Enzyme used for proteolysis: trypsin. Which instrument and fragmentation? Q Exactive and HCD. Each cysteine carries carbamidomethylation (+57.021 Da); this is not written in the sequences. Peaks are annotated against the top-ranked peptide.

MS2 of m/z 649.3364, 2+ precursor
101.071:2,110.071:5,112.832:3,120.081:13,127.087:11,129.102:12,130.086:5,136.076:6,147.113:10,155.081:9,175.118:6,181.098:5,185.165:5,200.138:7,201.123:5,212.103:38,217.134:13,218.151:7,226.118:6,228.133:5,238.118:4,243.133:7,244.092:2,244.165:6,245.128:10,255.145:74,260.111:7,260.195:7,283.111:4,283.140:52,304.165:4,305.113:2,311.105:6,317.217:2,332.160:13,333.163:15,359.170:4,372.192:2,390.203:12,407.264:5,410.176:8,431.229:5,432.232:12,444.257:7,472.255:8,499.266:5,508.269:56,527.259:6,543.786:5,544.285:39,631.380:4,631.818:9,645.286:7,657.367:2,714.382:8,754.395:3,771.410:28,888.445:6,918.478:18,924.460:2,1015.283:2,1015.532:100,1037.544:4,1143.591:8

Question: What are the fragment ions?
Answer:
175.118  y1 +R
544.285  y5
657.367  y6 +L
714.382  y7 +G
771.410  y8 +G
918.478  y9 +F
1015.532  y10 +P
508.269  y10(2+)
543.786  y11(2+) +A
1143.591  y12 +G
155.081  b2 +GP
212.103  b3 +G
283.140  b4 +A
527.259  b6 +PF
754.395  b9 +GGL
245.128  y2-NH3
499.266  y10-H2O(2+)
127.087  a2
255.145  a4
226.118  PGA internal
228.133  GGL internal
359.170  PFGG internal
472.255  PFGGL internal
101.071  immonium Q
120.081  immonium F

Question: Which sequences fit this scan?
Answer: {"GPGAPFGGLPGQSR": "99%"}

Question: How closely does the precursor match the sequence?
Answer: A theoretical m/z of 649.3360 puts the error at +0.6 ppm.

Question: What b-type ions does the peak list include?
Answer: b2, b3, b4, b6 and b9.

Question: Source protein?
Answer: RRM domain-containing protein (PSYICH_LOCUS3163, A0A9P0G9Z4), residues 196 to 209.